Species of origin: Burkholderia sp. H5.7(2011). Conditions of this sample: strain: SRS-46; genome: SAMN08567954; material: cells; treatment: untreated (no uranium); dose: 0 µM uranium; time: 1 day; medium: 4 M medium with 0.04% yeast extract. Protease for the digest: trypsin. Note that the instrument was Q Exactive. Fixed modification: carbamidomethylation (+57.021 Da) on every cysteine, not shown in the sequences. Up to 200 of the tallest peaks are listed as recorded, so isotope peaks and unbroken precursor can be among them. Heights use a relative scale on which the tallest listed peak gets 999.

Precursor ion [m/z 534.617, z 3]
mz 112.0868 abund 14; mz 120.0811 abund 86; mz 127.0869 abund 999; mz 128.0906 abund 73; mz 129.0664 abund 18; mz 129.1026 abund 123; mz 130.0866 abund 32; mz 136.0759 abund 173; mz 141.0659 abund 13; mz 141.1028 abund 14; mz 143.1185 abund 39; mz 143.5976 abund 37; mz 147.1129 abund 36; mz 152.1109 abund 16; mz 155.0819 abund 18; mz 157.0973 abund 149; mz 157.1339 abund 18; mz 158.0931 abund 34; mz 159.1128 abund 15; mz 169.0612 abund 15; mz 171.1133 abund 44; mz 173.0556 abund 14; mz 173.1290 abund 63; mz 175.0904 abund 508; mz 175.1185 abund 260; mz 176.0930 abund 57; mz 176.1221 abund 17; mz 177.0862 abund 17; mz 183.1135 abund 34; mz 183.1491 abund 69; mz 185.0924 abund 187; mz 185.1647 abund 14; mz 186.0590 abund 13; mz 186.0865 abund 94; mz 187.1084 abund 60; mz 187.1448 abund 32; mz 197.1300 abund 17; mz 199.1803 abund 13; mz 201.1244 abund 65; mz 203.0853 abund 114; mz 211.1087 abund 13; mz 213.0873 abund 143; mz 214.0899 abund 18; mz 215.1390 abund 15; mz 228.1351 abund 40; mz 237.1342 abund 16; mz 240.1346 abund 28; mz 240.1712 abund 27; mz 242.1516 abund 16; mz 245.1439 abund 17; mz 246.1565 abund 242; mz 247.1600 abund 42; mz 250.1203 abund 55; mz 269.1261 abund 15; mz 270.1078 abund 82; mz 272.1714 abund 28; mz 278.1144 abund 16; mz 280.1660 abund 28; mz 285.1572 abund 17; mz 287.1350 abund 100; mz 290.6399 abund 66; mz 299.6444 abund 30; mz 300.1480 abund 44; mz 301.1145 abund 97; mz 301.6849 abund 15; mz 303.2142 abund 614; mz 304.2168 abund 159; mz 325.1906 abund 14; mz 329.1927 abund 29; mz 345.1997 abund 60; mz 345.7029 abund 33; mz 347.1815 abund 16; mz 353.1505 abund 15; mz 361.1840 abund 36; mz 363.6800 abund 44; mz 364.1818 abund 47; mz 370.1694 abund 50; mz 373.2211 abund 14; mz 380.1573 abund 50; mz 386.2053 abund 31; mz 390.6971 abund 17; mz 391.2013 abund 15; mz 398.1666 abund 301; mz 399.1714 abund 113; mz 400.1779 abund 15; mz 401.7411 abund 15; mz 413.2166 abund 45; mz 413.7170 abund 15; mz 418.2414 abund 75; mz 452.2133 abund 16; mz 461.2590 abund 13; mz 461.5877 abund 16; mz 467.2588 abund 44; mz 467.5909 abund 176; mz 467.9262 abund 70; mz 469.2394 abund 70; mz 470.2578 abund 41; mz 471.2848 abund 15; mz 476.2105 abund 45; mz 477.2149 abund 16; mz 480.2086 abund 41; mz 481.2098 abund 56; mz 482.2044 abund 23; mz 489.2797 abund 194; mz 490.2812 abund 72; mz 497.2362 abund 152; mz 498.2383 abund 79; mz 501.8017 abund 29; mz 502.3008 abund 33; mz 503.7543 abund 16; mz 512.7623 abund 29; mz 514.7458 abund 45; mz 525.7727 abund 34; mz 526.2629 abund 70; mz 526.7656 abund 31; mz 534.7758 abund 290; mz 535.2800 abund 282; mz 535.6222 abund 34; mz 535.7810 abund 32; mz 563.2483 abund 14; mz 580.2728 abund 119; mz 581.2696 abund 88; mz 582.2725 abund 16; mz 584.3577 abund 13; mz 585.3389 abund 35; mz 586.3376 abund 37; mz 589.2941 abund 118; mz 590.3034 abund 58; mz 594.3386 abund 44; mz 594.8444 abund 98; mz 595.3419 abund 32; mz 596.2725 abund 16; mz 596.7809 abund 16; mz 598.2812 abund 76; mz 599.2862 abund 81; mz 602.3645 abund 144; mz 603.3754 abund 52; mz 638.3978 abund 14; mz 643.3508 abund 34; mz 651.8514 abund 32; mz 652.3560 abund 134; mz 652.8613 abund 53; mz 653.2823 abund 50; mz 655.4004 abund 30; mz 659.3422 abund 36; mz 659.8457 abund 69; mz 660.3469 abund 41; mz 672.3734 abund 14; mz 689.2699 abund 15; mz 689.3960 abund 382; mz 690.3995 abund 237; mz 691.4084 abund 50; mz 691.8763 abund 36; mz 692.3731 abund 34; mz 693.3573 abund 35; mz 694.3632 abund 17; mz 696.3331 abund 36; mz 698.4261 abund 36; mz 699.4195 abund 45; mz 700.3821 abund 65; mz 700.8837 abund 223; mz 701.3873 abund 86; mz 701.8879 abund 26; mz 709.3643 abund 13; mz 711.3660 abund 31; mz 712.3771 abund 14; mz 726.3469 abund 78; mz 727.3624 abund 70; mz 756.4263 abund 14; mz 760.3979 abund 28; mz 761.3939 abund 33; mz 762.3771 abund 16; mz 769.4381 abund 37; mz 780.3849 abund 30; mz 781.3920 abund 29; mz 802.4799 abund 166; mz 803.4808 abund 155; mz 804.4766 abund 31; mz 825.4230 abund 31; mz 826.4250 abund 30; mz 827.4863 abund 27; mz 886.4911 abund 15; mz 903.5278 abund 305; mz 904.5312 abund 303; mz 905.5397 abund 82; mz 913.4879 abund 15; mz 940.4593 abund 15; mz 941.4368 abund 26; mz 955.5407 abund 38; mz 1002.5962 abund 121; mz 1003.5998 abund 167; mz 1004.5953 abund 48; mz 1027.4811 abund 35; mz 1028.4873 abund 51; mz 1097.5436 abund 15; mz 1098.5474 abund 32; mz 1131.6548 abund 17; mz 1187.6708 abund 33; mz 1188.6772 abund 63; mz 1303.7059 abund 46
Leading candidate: AMPDGQVTLSLADKR
Confidence: 99%
Molecular formula: C67H116N20O23S
Intensity explained: 40%
Backbone bonds with an ion: 12 of 14
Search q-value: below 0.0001
Stretches of unproven order: A1-M2, G5-Q6
Labelled peaks: 112.0868 is imm R-NH3 | 143.5976 is y2-NH3^2 | 152.1109 is y2^2 | 158.0931 is y1-NH3 | 175.0904 is a2 | 175.1185 is y1 | 176.0930 is a2 M+1 | 176.1221 is y1 M+1 | 203.0853 is b2 | 245.1439 is y4^2 | 270.1078 is PDG internal | 285.1572 is GQV internal | 301.1145 is DGQ internal | 301.6849 is y5^2 | 303.2142 is y2 | 304.2168 is y2 M+1 | 345.1997 is y6^2 | 345.7029 is y6^2 M+1 | 386.2053 is GQVT internal | 398.1666 is PDGQ internal | 399.1714 is PDGQ internal M+1 | 400.1779 is PDGQ internal M+2 | 401.7411 is y7^2 | 418.2414 is y3 | 467.2588 is y13^3 | 489.2797 is y4 | 490.2812 is y4 M+1 | 497.2362 is PDGQV internal | 498.2383 is PDGQV internal M+1 | 501.8017 is y9^2 | 502.3008 is y9^2 M+1 | 584.3577 is y5-H2O | 585.3389 is y5-NH3 | 594.3386 is y11^2 | 598.2812 is PDGQVT internal | 602.3645 is y5 | 651.8514 is y12^2 | 672.3734 is y6-NH3 | 689.3960 is y6 | 690.3995 is y6 M+1 | 691.4084 is y6 M+2 | 700.3821 is y13^2 | 802.4799 is y7 | 803.4808 is y7 M+1 | 903.5278 is y8 | 904.5312 is y8 M+1 | 905.5397 is y8 M+2 | 1002.5962 is y9 | 1187.6708 is y11
Further peaks fit a co-eluting peptide: SPLNYSDVHLDDAR (3+, m/z 534.59): 185.0924 is b2 | 246.1565 is y2 | 361.1840 is y3 | 476.2105 is y4 | 589.2941 is y5 | 825.4230 is y7 | 1027.4811 is y9